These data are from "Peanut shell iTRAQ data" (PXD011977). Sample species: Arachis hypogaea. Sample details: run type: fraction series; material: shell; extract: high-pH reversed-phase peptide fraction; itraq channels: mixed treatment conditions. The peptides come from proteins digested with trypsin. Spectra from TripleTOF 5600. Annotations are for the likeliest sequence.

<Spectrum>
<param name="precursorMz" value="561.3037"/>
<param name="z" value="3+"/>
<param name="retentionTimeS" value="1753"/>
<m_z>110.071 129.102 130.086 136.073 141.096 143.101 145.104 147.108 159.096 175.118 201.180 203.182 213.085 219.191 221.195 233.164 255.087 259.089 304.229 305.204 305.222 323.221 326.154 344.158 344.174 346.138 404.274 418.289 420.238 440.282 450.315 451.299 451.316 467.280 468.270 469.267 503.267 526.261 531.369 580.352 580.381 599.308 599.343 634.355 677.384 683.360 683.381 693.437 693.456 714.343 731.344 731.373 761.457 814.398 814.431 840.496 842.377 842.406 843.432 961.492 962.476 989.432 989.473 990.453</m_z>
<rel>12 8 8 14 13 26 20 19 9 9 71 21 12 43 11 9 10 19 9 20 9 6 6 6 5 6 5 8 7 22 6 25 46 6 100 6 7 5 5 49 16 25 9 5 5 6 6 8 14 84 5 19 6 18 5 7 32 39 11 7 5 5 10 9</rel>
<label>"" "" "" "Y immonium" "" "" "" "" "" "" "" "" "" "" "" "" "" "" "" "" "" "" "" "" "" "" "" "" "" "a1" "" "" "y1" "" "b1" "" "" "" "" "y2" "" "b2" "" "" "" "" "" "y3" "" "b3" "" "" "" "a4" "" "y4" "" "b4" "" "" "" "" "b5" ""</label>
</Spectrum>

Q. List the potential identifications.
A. (itraq8)-YMDQFLEK(itraq8)
Reliability: 0.99
Other candidates: nothing close

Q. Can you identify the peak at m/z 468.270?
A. m/z 468.270 is due to b1, that is, the first residue (Y), charge 1+.

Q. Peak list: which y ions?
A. y1, y2, y3 and y4.